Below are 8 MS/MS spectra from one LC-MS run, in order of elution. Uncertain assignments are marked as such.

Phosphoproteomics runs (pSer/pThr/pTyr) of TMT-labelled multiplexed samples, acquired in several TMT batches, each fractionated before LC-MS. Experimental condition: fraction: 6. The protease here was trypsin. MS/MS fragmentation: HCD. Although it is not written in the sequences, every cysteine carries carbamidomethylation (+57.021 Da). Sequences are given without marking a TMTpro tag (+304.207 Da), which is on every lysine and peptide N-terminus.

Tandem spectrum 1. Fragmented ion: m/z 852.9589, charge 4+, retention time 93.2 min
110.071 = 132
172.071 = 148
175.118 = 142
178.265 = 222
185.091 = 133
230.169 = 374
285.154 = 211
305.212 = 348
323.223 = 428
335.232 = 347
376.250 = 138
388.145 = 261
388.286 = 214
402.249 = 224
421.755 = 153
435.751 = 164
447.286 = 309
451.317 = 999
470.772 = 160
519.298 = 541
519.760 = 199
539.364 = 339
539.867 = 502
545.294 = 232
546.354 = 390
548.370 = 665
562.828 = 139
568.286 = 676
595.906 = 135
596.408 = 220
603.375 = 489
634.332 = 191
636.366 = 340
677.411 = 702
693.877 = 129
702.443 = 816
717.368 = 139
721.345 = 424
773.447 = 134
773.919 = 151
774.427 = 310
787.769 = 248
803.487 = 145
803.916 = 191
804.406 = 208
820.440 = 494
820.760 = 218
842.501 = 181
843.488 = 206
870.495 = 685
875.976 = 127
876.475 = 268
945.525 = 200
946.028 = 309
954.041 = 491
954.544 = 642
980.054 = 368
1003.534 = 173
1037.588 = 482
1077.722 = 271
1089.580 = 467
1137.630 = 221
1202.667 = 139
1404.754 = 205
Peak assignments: y1 = 451.317; b5 = 702.443; y3 = 677.411; int PPNKE = 870.495; y7++ = 568.286; y12-H3PO4++ isotope = 954.544; y7-H3PO4++ = 519.298; y12-H3PO4++ = 954.041; b4 = 603.375; y7-H3PO4 = 1037.588; b9 = 1089.580; b3 = 546.354; intact tag = 305.212; b2 = 447.286; int TGND = 388.145; b17++ = 1137.630; y5-H3PO4 = 843.488; b12 = 1404.754; y6++ = 519.760; b7-H2O = 842.501; y6-H3PO4++ = 470.772; b6 = 803.487; b10 = 1202.667; b1 = 376.250; int PNKE = 773.447
Possible peptides:
1) AAVGVTGNDITTPPNKEPPPS[+79.9663]PEK 98%
Modified residues: phosphorylation on S21
Error: -2.8 ppm

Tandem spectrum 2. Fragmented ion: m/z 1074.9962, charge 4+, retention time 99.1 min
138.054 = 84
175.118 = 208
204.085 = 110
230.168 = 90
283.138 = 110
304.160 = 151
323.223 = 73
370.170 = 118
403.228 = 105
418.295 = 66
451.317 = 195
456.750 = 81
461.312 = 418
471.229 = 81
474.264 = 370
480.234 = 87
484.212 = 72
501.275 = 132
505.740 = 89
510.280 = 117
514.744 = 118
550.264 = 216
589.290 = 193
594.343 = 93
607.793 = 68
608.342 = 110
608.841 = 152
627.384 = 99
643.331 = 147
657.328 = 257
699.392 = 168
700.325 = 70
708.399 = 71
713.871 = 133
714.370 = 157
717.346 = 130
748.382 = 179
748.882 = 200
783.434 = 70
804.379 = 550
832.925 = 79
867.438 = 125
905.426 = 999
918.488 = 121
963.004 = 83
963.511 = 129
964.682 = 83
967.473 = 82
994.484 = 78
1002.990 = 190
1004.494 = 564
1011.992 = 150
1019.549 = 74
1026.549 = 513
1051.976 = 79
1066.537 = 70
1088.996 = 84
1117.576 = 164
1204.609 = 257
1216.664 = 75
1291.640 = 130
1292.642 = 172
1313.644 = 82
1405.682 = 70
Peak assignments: y8 = 905.426; y9 = 1004.494; y7 = 804.379; b1 = 461.312; y4 = 474.264; b9++ = 657.328; y11 = 1204.609; b7-H2O++ = 550.264; y1 = 175.118; b11-H3PO4++ isotope = 748.882; y5 = 589.290; b11-H3PO4++ = 748.382; y12 isotope = 1292.642; y10 = 1117.576; b10++ isotope = 714.370; b9-H3PO4++ isotope = 608.841; y2 = 304.160; b17-H3PO4++ = 1011.992; b10++ = 713.871; y6 = 717.346; y12 = 1291.640; b6-H2O++ = 514.744; int PASN = 370.170; b7-H3PO4++ = 510.280; int PAN = 283.138; b9-H3PO4++ = 608.342; y3 = 403.228; b3-H3PO4 = 627.384; b5++ = 480.234; y21++ = 1088.996; b9 = 1313.644; b5-H2O++ = 471.229; b17-H2O++ = 1051.976; b7-H3PO4 = 1019.549; int PANSN = 484.212; y13 = 1405.682; y6-NH3 = 700.325; b8++ = 607.793
Possible peptides:
1) RPS[+79.9663]FSSAPVIS[+79.9663]PASNSAPANSNSNSNSSLVTSQDAVER 30%
2) RPSFS[+79.9663]SAPVIS[+79.9663]PASNSAPANSNSNSNSSLVTSQDAVER 25%
3) RPS[+79.9663]FSSAPVISPAS[+79.9663]NSAPANSNSNSNSSLVTSQDAVER 10%
4) RPS[+79.9663]FSSAPVISPASNS[+79.9663]APANSNSNSNSSLVTSQDAVER 10%
5) something else 25%
The site of the modification is ambiguous.

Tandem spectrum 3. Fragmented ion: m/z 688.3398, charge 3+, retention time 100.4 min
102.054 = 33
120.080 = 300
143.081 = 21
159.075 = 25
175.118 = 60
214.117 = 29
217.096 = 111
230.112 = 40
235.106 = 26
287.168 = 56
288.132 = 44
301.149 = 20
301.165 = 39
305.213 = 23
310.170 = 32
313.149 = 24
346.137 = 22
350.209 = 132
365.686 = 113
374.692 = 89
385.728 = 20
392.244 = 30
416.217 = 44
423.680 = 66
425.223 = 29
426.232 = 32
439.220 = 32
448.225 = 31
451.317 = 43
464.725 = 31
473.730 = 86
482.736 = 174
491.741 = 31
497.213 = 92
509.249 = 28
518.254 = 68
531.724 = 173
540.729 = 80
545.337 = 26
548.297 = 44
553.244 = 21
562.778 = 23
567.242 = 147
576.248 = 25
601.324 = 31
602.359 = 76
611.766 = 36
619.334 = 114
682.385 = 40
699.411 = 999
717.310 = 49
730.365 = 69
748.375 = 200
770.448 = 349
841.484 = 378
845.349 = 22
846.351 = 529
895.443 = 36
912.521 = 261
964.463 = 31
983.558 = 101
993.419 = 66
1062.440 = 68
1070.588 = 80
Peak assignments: y7 = 699.411; b5 = 846.351; y9 = 841.484; y8 = 770.448; F immonium = 120.080; y10 = 912.521; b5-H3PO4 = 748.375; y7++ = 350.209; b4-H3PO4 = 619.334; int FS-H2O = 217.096; y11 = 983.558; y12 = 1070.588; y6 = 602.359; b7-H2O = 1062.440; b6 = 993.419; y1 = 175.118; b4 = 717.310; b3-H3PO4 = 548.297; y7-NH3 = 682.385; int SAA = 230.112; b6-H3PO4 = 895.443; E immonium = 102.054; int PGSAL = 426.232; b1 = 392.244; int AAA = 214.117; y5 = 545.337; int FS = 235.106; int SA = 159.075; int APGS = 313.149; intact tag = 305.213; int AA = 143.081; y8++ = 385.728; int SAAA = 301.149
Possible peptides:
1) SS[+79.9663]SAEFSAAAAPGSALVR 55%
2) SSS[+79.9663]AEFSAAAAPGSALVR 40%
The site of the modification is ambiguous.

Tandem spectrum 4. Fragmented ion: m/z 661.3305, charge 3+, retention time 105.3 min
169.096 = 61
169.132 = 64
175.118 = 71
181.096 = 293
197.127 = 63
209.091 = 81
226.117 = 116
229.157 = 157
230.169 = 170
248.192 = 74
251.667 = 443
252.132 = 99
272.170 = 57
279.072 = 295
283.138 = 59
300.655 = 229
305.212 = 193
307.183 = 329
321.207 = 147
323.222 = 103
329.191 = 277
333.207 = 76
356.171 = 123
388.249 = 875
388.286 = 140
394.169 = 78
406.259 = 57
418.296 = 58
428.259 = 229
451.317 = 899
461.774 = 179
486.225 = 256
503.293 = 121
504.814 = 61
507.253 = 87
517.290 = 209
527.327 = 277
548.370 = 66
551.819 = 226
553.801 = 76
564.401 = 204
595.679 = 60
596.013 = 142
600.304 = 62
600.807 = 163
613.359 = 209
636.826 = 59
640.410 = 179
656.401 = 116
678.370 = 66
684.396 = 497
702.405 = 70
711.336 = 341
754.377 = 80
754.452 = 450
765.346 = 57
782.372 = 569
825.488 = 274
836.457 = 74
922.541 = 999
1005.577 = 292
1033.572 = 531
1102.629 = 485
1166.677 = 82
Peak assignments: y9 = 922.541; b4 = 782.372; b4-H3PO4 = 684.396; y11-H3PO4 = 1102.629; y7 = 754.452; b3 = 711.336; int PT[+79.9663] = 279.072; y10-H3PO4 = 1005.577; y5 = 527.327; y3 = 329.191; y8 = 825.488; b1 = 486.225; y4 = 428.259; y11-H3PO4++ = 551.819; b3-H3PO4 = 613.359; intact tag = 305.212; y9++ = 461.774; y6 = 640.410; y11++ = 600.807; y10-H3PO4++ = 503.293; int PQ = 226.117; a4 = 754.377; y1 = 175.118; int AP = 169.096; int PAN = 283.138; b4-NH3 = 765.346; y2 = 272.170
Possible peptides:
1) T[+79.9663]PQAPT[+79.9663]PANLVVGPR 99%
Modified residues: phosphorylation on T1 and phosphorylation on T6
Error: -3.2 ppm

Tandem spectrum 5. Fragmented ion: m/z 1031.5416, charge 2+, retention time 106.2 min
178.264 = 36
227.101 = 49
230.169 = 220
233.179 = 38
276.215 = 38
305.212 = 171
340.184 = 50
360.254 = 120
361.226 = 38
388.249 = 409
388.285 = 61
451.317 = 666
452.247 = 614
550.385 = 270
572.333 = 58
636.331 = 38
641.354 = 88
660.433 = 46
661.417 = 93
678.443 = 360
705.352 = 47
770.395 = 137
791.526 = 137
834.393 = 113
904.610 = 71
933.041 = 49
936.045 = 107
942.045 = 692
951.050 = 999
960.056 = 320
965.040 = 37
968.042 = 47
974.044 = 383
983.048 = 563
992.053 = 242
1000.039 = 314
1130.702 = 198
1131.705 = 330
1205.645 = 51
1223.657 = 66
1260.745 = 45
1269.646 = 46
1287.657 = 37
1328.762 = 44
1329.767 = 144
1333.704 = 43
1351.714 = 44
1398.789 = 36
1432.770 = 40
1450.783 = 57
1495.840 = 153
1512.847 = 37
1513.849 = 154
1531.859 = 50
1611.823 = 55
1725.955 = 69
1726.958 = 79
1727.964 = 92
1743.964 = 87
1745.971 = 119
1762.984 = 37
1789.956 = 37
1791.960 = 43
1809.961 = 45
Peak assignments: y1 = 451.317; b1 = 452.247; y3 = 678.443; y2 = 550.385; y7 = 1130.702; intact tag = 305.212; y4 = 791.526; b5-H3PO4 = 834.393; y3-NH3 = 661.417; y5 = 904.610; b3-CH4SO = 572.333; int PEL = 340.184; b4-H3PO4 = 705.352; y3-H2O = 660.433; y9-H3PO4 = 1328.762; b3 = 636.331; y11-H3PO4 = 1512.847
Possible peptides:
1) M[+15.9949]PSS[+79.9663]EPELIQVK 98%
Modified residues: oxidation on M1 and phosphorylation on S4
Error: -1.4 ppm

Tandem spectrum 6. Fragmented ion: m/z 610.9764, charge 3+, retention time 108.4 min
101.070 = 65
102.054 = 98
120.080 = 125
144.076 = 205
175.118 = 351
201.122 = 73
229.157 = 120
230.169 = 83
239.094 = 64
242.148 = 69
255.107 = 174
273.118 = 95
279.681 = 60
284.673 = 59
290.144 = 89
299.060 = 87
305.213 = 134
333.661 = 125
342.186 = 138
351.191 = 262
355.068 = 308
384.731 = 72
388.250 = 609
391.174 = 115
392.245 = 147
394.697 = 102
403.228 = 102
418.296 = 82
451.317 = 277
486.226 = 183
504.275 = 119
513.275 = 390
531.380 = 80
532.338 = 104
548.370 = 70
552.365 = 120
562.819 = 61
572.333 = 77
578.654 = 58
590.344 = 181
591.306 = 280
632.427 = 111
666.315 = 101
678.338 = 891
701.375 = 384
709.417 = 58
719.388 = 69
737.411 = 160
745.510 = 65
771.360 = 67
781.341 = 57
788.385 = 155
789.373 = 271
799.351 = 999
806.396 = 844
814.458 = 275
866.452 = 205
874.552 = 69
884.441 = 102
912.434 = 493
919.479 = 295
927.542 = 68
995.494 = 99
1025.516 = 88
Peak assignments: b4 = 799.351; y6 = 678.338; y7 = 806.396; b5 = 912.434; b4-H3PO4 = 701.375; y1 = 175.118; y8 = 919.479; y5 = 591.306; b5-H3PO4 = 814.458; y7-NH3 = 789.373; b1 = 486.226; y7-H2O = 788.385; intact tag = 305.213; y4 = 504.275; y3 = 403.228; y7-H2O++ = 394.697; a5 = 884.441; b3-H2O = 666.315; y2-NH3 = 273.118; y2 = 290.144; b6 = 1025.516; int LQ = 242.148; b6-H3PO4 = 927.542; a4 = 771.360; Q immonium = 101.070; b4-H2O = 781.341
Possible peptides:
1) T[+79.9663]PTDLLQSSTLDR 99%
Modified residues: phosphorylation on T1
Error: -1.3 ppm

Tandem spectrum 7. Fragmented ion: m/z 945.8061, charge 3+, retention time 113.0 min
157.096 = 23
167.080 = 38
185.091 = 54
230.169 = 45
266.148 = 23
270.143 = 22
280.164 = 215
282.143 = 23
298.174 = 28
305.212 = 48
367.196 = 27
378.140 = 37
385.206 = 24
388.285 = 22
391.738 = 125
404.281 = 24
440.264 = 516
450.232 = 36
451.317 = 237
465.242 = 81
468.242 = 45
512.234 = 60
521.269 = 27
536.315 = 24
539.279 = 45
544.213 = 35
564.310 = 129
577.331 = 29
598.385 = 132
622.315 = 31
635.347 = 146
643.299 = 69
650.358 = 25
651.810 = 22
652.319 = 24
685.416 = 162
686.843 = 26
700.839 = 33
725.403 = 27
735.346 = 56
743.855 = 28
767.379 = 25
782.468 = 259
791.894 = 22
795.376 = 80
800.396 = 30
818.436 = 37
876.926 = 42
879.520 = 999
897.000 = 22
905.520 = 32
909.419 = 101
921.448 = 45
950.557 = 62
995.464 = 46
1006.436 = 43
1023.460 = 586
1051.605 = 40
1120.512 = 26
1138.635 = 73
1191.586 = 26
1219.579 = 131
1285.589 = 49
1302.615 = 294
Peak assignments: y5 = 879.520; b6 = 1023.460; y5++ = 440.264; b9-H3PO4 = 1302.615; y4 = 782.468; y1 = 451.317; int PSL-H2O = 280.164; y3 = 685.416; b3 = 635.347; y2 = 598.385; b8 = 1219.579; b2 = 564.310; y4++ = 391.738; b5 = 909.419; b1 = 465.242; b4 = 795.376; y8 = 1138.635; y6 = 950.557; int PS = 185.091; intact tag = 305.212; a6 = 995.464; b6-NH3 = 1006.436; y7 = 1051.605; int PS-H2O = 167.080; int PVT[+79.9663] = 378.140; y12-NH3++ = 800.396; int PSL = 298.174; int TAPP = 367.196; a8 = 1191.586; b7 = 1120.512; a4 = 767.379; a2 = 536.315; int PSLS = 385.206; int APP = 266.148; int PS-CO = 157.096; int PPS = 282.143; int TAP = 270.143
Possible peptides:
1) CVACNNPVT[+79.9663]PSLSTAPPSFK 95%
2) CVACNNPVTPS[+79.9663]LSTAPPSFK 5%
The site of the modification is ambiguous.
Modified residues: phosphorylation on T9
Error: -1.0 ppm

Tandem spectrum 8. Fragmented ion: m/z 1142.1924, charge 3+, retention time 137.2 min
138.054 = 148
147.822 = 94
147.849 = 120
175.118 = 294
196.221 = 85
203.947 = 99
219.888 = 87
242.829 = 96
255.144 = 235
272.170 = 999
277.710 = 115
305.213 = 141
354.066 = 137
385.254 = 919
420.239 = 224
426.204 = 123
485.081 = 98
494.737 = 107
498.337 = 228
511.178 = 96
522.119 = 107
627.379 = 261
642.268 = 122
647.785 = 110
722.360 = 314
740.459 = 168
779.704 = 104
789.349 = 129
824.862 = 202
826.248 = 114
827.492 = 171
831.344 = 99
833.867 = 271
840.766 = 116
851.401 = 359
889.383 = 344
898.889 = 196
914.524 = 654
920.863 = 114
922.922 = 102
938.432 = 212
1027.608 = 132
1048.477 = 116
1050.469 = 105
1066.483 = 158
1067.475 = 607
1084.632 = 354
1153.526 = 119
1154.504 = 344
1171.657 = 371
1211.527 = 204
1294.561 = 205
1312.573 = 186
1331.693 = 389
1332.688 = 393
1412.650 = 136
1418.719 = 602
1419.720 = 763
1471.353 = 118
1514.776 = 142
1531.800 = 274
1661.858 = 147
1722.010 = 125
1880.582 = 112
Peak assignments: y2 = 272.170; y3 = 385.254; y13 isotope = 1419.720; y8 = 914.524; b7 = 1067.475; y13 = 1418.719; y12 isotope = 1332.688; y12 = 1331.693; y11 = 1171.657; b5 = 851.401; y10 = 1084.632; b8 = 1154.504; b4 = 722.360; y1 = 175.118; y14 = 1531.800; y5 = 627.379; y2-NH3 = 255.144; y4 = 498.337; b1 = 420.239; b6 = 938.432; b10-H3PO4 = 1294.561; b9 = 1211.527; y7 = 827.492; y6 = 740.459; y14-NH3 = 1514.776; intact tag = 305.213; y9 = 1027.608
Possible peptides:
1) DSSQESQ[+0.9840]SGT[+79.9663]VSDAELSCSGISSLEILPR 85%
2) something else 15%
Modified residues: deamidation on Q7 and phosphorylation on T10
Error: -0.2 ppm